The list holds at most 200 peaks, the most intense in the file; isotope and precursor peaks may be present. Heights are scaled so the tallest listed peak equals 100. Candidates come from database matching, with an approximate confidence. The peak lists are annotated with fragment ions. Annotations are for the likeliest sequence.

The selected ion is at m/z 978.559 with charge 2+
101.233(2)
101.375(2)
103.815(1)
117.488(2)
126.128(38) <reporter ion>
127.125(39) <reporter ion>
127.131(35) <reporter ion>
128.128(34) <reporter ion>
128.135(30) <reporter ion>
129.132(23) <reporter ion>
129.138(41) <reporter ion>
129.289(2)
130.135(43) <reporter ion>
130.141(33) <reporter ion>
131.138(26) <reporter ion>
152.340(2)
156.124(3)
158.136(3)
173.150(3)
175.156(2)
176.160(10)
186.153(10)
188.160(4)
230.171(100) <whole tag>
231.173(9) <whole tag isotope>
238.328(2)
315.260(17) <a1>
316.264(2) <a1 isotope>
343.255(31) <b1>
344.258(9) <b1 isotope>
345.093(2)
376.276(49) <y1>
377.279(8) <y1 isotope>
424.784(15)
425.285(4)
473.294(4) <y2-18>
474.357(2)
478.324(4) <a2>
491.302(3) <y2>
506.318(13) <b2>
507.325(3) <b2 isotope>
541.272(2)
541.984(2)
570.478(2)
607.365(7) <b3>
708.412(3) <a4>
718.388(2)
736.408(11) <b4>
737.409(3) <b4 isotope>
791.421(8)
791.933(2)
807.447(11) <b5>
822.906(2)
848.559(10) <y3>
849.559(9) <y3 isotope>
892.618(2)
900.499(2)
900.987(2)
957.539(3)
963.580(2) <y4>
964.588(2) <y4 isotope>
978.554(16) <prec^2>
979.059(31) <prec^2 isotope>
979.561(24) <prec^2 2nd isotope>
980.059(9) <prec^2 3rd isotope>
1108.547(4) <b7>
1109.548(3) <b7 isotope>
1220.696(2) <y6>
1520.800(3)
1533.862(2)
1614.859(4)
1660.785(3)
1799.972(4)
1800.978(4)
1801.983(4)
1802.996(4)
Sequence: [+229.1629]-LYTEAWDK[+229.1629]DK[+229.1629]
Estimated confidence: high
Elemental formula: C82[13C]12H145N16[15N]3O25
Theoretical neutral mass: 1955.0973 Da
Explained intensity: 86%
Cleavages seen: 9 of 9
Protein: Nebulin (Neb, A0A571BF58)
Organism: Mus musculus

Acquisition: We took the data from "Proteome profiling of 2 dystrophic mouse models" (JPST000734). Source organism: Mus musculus. Sample conditions: strain: C57BL/6 background; material: tibialis anterior muscle; health: mixed: healthy and Duchenne muscular dystrophy models; time: 80 weeks of age; multiplexed genotypes: wild type, mdx, mdx52 (3 mice each); fraction: IEF fraction 57. Proteolysis: trypsin. Run on Q Exactive, fragmented with HCD.